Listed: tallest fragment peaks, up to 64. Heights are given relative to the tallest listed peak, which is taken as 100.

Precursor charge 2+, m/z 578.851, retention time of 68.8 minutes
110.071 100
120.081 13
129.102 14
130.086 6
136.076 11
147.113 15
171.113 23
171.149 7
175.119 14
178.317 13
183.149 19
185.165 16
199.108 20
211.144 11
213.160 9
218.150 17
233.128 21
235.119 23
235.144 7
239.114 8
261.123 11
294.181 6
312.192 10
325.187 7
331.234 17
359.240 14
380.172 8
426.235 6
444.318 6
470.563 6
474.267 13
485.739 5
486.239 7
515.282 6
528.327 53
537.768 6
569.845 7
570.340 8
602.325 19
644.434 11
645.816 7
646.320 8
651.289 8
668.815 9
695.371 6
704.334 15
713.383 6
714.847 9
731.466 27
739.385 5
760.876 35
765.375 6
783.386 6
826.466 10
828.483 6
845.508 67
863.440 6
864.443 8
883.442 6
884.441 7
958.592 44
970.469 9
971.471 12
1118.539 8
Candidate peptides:
1. TPLNSSLILAK, 99%
Theoretical neutral mass: 1155.6863 Da; Share of listed intensity explained: 46%; Cleavages seen: 9 of 10; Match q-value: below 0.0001; Precursor neutral mass: 1155.687 Da
What each peak is:
110.071 100 ?
120.081 13 ?
129.102 14 y(1)-H2O
130.086 6 y(1)-NH3
136.076 11 ?
147.113 15 y(1)
171.113 23 a(2)
171.149 7 ?
175.119 14 ?
178.317 13 ?
183.149 19 internal PL-CO
185.165 16 ?
199.108 20 b(2)
211.144 11 internal PL
213.160 9 ?
218.150 17 y(2)
233.128 21 ?
235.119 23 ?
235.144 7 ?
239.114 8 ?
261.123 11 ?
294.181 6 b(3)-H2O
312.192 10 b(3)
325.187 7 internal PLN
331.234 17 y(3)
359.240 14 ?
380.172 8 ?
426.235 6 b(4)
444.318 6 y(4)
470.563 6 ?
474.267 13 ?
485.739 5 ?
486.239 7 ?
515.282 6 ?
528.327 53 y(10)²⁺
537.768 6 ?
569.845 7 parent-H2O²⁺
570.340 8 parent-NH3²⁺
602.325 19 ?
644.434 11 y(6)
645.816 7 ?
646.320 8 ?
651.289 8 ?
668.815 9 ?
695.371 6 b(7)-H2O
704.334 15 ?
713.383 6 b(7)
714.847 9 ?
731.466 27 y(7)
739.385 5 ?
760.876 35 ?
765.375 6 ?
783.386 6 ?
826.466 10 b(8)
828.483 6 y(8)-NH3
845.508 67 y(8)
863.440 6 ?
864.443 8 ?
883.442 6 ?
884.441 7 ?
958.592 44 y(9)
970.469 9 ?
971.471 12 ?
1118.539 8 ?
Likely also present: HPYVGDLVHTAFSGSHQDAIR, 4+, precursor 577.54. Ions: y(1) 175.119, b(2) 235.119, y(3) 359.240, y(4) 474.267, y(5) 602.325, y(6) 739.385, y(8) 883.442, y(9) 970.469

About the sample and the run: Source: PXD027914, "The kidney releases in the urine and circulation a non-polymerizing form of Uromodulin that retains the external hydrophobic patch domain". Experimental condition: organism: Homo sapiens; method: Orbitrap Fusion Lumos, trypsin digest, EThcD. The digestion used trypsin. Tandem mass spectra were obtained by HCD.